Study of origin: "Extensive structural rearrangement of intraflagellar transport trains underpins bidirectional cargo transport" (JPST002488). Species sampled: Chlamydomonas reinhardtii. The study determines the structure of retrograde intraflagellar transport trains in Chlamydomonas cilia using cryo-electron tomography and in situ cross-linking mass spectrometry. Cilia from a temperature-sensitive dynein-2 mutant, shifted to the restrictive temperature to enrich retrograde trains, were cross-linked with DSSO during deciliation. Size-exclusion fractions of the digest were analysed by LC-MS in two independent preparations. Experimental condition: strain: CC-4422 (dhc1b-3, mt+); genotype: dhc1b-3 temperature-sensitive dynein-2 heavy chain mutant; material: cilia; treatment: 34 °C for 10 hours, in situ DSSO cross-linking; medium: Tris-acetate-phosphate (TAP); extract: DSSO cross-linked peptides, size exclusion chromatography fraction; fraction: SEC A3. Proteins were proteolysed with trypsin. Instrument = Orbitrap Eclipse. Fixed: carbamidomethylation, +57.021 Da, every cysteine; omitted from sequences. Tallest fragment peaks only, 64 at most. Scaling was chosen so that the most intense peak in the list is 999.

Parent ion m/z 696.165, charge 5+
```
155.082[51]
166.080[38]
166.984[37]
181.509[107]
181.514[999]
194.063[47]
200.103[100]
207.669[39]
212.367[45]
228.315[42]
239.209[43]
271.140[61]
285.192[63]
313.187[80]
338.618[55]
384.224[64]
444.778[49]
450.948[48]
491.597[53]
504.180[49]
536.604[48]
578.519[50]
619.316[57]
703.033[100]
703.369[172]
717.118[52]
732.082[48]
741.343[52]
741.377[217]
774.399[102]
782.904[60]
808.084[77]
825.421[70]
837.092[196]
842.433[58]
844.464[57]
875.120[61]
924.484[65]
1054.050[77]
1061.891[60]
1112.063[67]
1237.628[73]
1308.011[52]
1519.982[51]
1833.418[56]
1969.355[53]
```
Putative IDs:
1) GAALAATDALLSTVDPAM[+15.9949]LVQHFSHVVGNGTIQR	probable
Theoretical neutral mass: 3475.7882 Da
Matched intensity: 33%
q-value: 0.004
Source protein: TOG domain-containing protein (CHLRE_06g278219v5, A0A2K3DP87)
Position in protein: 1407-1440
Taxon: Chlamydomonas reinhardtii
Neutral mass: 3475.789 Da
Identified fragments: 200.103 b3, 271.140 VGN internal, 285.192 a4, 313.187 b4, 384.224 b5, 703.033 y19^3, 703.369 y19^3 isotope, 741.377 y20^3, 774.399 y21^3, 808.084 y22^3, 837.092 y23^3, 844.464 y8, 1054.050 y19^2